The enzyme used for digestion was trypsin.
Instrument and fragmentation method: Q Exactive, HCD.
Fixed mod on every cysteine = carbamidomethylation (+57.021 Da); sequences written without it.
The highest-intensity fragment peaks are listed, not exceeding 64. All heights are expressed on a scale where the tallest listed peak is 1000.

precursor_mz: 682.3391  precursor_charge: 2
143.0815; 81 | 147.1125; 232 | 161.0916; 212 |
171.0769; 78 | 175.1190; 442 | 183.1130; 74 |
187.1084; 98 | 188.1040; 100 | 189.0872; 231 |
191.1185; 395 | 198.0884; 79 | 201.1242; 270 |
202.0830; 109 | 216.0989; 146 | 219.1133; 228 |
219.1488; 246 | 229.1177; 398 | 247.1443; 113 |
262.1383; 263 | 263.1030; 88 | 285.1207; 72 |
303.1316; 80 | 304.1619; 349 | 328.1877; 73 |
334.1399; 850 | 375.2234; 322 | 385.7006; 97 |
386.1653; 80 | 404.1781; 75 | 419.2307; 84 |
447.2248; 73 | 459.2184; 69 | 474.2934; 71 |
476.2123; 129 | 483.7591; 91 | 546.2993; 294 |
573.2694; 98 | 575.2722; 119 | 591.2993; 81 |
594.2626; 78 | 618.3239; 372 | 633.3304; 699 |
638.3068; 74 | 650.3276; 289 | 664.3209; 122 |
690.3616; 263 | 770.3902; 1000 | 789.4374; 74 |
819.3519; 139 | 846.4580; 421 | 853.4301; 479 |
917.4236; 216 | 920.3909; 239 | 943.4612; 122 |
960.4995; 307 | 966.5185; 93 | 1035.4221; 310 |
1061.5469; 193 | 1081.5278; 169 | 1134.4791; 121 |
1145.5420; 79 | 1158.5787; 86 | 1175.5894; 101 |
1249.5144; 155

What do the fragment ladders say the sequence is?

The 2+ precursor ion, m/z 682.3391, has neutral mass 1362.664 Da.

The y series is read from the C-terminus and starts from water plus a proton (19.018):
y1 147.1125: +128.0947 = K
y2 262.1383: +115.0258 = D
y3 375.2234: +113.0851 = L/I
y4 474.2934: +99.0700 = V
y6 690.3616: +216.0682 = a gap, perhaps D + T, or E + S
y7 789.4374: +99.0758 = V
y8 846.4580: +57.0206 = G
y9 960.4995: +114.0415 = N
y10 1061.5469: +101.0474 = T
y11 1175.5894: +114.0425 = N
Beyond the last y ion, up to the whole peptide (MH+): 188.08 = a gap, perhaps G + M, or S + T

Series: b; read from: N-terminus; start: a proton (1.007):
b2 189.0872: +188.0799 = a gap, perhaps G + M, or S + T
b3 303.1316: +114.0444 = N
b4 404.1781: +101.0465 = T

Reading, N- to C-terminus: [188.0799 Da]NTNGV[216.0682 Da]VLDK (unresolved stretches are given as masses). Leu and Ile weigh the same, so both are written L.

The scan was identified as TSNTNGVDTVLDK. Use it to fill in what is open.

188.0799 = TS (calculated 188.080)
216.0682 = DT (calculated 216.075)
The peptide's calculated mass is 1362.663 Da.

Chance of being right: 0.99
Peaks accounted for: 846.4580 = y8, 375.2234 = y3, 960.4995 = y9, 262.1383 = y2, 690.3616 = y6, 147.1125 = y1, 189.0872 = b2, 161.0916 = a2, 1061.5469 = y10, 1175.5894 = y11, 386.1653 = b4-H2O, 303.1316 = b3, 171.0769 = b2-H2O, 404.1781 = b4, 789.4374 = y7, 328.1877 = VLD internal, 285.1207 = b3-H2O, 474.2934 = y4
Probable second peptide in the scan: AFDLM(+15.99)HSGNSIR/2 at m/z 682.32, with 175.1190 = y1, 219.1133 = b2, 334.1399 = b3, 447.2248 = b4, 546.2993 = y5, 594.2626 = b5, 633.3304 = y6, 770.3902 = y7, 917.4236 = y8, 1145.5420 = y10